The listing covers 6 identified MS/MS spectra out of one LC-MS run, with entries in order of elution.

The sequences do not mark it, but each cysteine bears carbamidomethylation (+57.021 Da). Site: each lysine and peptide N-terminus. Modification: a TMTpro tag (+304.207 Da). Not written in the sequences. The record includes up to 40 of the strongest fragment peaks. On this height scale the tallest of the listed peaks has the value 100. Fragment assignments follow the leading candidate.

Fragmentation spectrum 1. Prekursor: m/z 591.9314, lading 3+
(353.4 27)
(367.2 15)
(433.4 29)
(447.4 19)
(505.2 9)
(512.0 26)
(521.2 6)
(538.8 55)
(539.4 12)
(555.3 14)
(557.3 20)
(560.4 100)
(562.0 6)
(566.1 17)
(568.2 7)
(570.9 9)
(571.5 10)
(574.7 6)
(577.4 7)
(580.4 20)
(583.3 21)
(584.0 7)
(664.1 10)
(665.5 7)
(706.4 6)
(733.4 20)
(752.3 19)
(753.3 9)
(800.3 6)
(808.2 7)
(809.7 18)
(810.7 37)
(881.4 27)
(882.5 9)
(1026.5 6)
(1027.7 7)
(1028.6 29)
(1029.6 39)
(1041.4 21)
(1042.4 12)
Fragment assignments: 505.2 y_4, 665.5 y_5, 752.3 y_6, 881.4 y_7, 1041.4 y_8, 521.2 y_8^2+, 433.4 b_1, 733.4 b_3, 367.2 b_3^2+, 447.4 b_4^2+, 512.0 b_5^2+, 555.3 b_6^2+, 664.1 b_8^2+, 800.3 b_10^2+, 568.2 a_2, 753.3 y_6 M+1, 882.5 y_7 M+1, 1042.4 y_8 M+1
Proposed peptide: QYHCESCGICR 99%
Molecular formula: C65[13C]7H113N21[15N]2O23S3; Source protein: RING finger and CHY zinc finger domain-containing protein 1 (Rchy1, Q9CR50); Order not fixed by the main ion series: Y2-H3, I9-C10

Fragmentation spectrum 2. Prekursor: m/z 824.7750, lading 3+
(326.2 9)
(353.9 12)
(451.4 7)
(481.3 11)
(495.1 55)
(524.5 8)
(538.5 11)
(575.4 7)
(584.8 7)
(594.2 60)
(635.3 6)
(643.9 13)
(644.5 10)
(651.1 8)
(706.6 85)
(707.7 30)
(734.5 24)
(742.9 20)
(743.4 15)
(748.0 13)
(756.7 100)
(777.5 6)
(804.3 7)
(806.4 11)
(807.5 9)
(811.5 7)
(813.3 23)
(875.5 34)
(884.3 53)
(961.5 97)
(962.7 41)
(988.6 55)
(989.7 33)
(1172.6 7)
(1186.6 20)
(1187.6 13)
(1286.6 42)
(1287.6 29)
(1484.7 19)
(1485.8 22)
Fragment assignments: 451.4 y_1, 538.5 y_2, 706.6 y_4, 353.9 y_4^2+, 777.5 y_5, 988.6 y_8, 495.1 y_8^2+, 1186.6 y_10, 594.2 y_10^2+, 651.1 y_11^2+, 756.7 y_14^2+, 575.4 b_3, 961.5 b_7, 481.3 b_7^2+, 1172.6 b_10, 1286.6 b_11, 643.9 b_11^2+, 1484.7 b_13, 742.9 b_13^2+, 884.3 b_17^2+, 584.8 y_10-H2O^2+, 707.7 y_4 M+1, 962.7 b_7 M+1, 989.7 y_8 M+1, 1187.6 y_10 M+1, 1287.6 b_11 M+1, 1485.8 b_13 M+1
Proposed peptide: QAASGNQPGGNPTPGGAPASK 99%
Molecular formula: C92[13C]14H172N28[15N]4O35; Source protein: Phosphodiesterase (Pde6a, Q8K0A8); Order not fixed by the main ion series: Q1-A3, S4-Q7, P8-G10, P12-T13, P14-G16, P18-A19

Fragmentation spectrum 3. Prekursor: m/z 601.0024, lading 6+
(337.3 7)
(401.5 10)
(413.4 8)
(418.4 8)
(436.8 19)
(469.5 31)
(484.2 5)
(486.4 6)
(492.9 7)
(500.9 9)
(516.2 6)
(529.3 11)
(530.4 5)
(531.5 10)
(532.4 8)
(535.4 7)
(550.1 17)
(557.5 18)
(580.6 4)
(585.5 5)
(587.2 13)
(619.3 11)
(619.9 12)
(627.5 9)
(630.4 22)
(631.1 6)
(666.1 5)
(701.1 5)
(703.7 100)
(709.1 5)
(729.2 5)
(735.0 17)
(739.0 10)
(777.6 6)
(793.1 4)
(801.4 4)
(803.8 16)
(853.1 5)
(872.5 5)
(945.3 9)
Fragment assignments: 619.3 y_11^2+, 703.7 y_13^2+, 739.0 y_14^2+, 853.1 y_16^2+, 945.3 y_18^2+, 630.4 y_18^3+, 735.0 y_22^3+, 418.4 b_1, 531.5 b_2, 401.5 b_5^2+, 872.5 b_6, 500.9 b_7^2+, 557.5 b_8^2+
Proposed peptide: ILAAQAQLSAQGGAQPSVEAPAPPRPTATQLTR 90%
Molecular formula: C150[13C]7H263N45[15N]2O49; Source protein: Mitochondrial glutamate carrier 1 (Slc25a22, Q9D6M3); Order not fixed by the main ion series: A3-Q5, S9-Q11, G12-Q15, P16-S17, V18-E19, P21-A22, P23-R33

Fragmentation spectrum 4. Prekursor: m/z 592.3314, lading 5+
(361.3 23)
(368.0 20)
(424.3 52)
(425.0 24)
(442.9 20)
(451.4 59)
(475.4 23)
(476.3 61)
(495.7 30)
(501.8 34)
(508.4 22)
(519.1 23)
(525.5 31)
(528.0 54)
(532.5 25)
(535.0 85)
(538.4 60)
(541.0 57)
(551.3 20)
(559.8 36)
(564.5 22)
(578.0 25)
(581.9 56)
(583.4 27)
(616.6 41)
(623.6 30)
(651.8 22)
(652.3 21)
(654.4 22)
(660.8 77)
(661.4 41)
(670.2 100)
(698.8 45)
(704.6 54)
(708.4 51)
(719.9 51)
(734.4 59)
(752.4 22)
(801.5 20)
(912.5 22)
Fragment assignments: 451.4 y_1, 538.4 y_2, 442.9 y_6^2+, 528.0 y_8^2+, 670.2 y_11^2+, 719.9 y_12^2+, 475.4 b_2, 532.5 b_3, 734.4 b_5, 704.6 b_12^2+
Proposed peptide: GLGSDLDSSLASLVGNLGISGTTSK 90%
Molecular formula: C114[13C]14H219N29[15N]4O45; Source protein: Clathrin coat assembly protein AP180 (Snap91, Q61548); Order not fixed by the main ion series: G1-L2, S4-D5, L6-S12, G15-L17, G18-I19, S20-T23

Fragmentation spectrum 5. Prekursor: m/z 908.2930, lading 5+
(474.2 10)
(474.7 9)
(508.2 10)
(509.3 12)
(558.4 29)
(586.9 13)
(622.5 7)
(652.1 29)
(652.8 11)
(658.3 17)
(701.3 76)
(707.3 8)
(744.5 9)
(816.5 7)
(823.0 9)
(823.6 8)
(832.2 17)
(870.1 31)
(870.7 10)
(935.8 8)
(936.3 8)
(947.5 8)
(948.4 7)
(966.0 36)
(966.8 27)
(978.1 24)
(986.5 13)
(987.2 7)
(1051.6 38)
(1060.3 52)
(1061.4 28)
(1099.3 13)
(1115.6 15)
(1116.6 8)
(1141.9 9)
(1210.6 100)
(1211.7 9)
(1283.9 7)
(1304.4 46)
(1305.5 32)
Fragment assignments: 508.2 y_2, 947.5 y_6, 1115.6 y_8, 558.4 y_8^2+, 622.5 y_9^2+, 744.5 y_11^2+, 966.0 y_15^2+, 1210.6 y_19^2+, 1283.9 y_20^2+, 701.3 b_7^2+, 823.0 b_9^2+, 936.3 b_11^2+, 986.5 b_12^2+, 1060.3 b_13^2+, 1304.4 b_17^2+, 1116.6 y_8 M+1
Proposed peptide: KLGDNTYPFLLTFPDYLPCSVMLQPAPQDVGK 90%
Molecular formula: C191[13C]21H329N41[15N]6O57S2; Source protein: S-arrestin (Sag, P20443); Order not fixed by the main ion series: K1-Y7, P8-F9, P14-L17, P18-V21, M22-L23, P25-A26, P27-V30, G31-K32

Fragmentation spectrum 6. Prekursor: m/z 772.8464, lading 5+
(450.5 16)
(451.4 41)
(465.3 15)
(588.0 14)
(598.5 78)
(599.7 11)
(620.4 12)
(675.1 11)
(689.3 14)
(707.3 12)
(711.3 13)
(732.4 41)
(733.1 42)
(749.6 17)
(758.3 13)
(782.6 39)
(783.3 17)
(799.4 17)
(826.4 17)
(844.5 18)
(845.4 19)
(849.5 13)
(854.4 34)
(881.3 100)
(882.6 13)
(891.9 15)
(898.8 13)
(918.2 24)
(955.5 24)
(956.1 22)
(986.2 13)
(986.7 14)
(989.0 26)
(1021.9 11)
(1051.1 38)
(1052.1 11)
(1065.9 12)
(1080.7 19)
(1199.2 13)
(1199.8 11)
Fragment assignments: 451.4 y_1, 598.5 y_2, 711.3 y_3, 826.4 y_4, 1051.1 y_16^2+, 1199.2 y_19^2+, 689.3 b_4, 675.1 b_7^2+, 732.4 b_8^2+, 845.4 b_10^2+, 881.3 b_11^2+, 986.2 b_13^2+
Proposed peptide: TIVAINKDPEAPIFQVADYGIVADLFK 90%
Molecular formula: C162[13C]21H290N34[15N]6O49; Source protein: Electron transfer flavoprotein subunit alpha, mitochondrial (Etfa, Q99LC5); Order not fixed by the main ion series: T1-A4, I5-K7, P9-E10, P12-I13, F14-A23

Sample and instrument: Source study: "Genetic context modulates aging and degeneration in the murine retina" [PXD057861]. The analysed material came from Mus musculus. The enzyme used for digestion was trypsin. The instrument in this experiment was Orbitrap Eclipse; ions were fragmented by CID. Fragment tolerance: 0.5 m/z.